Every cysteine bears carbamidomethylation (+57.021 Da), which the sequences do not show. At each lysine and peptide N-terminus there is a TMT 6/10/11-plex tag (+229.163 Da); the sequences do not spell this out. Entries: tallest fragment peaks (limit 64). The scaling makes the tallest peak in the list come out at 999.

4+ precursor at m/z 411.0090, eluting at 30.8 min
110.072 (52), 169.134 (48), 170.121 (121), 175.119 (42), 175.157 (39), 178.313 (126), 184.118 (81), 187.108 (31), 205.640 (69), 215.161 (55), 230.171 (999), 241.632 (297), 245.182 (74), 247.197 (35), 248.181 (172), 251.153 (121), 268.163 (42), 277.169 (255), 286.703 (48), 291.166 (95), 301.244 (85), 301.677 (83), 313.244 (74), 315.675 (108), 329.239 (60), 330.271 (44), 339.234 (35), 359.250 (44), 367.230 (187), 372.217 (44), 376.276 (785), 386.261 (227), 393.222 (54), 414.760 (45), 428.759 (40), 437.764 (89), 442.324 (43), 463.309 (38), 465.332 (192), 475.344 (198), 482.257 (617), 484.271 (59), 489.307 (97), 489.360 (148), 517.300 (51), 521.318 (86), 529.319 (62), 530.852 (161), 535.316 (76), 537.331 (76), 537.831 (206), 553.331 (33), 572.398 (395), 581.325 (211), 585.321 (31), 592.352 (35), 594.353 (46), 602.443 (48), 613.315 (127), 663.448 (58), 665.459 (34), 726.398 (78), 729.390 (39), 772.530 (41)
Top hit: HDVMKPVK (99%)
Modifications: only the fixed ones; Molecular formula: C66[13C]12H132N15[15N]3O17S; Precursor error: +1.0 ppm; Precursor neutral mass: 1640.007 Da; Residues whose order the peaks leave open: none
Peak assignments: cleaved tag (230.171); y1 (376.276); b2 (482.257); y3 (572.398); b2^2 (241.632); b3 (581.325); y2 (475.344); y4^2 (465.332); b1 (367.230); y5^2 (530.852); internal-MK (489.307); b3^2 (291.166); b1^2 (184.118); b5^2 (535.316); H immonium (110.072); y3^2 (286.703); y1-17 (359.250); a1 (339.234); a3 (553.331)

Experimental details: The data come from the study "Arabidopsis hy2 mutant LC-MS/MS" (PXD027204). Sample from Arabidopsis thaliana. Sample conditions: strain: Col-4; material: seedlings; genotype: wild type; medium: half-strength Murashige and Skoog, 1% sucrose, agar; fraction: 5. enzyme=trypsin. The instrument in this experiment was Orbitrap Fusion Lumos; ions were fragmented by HCD.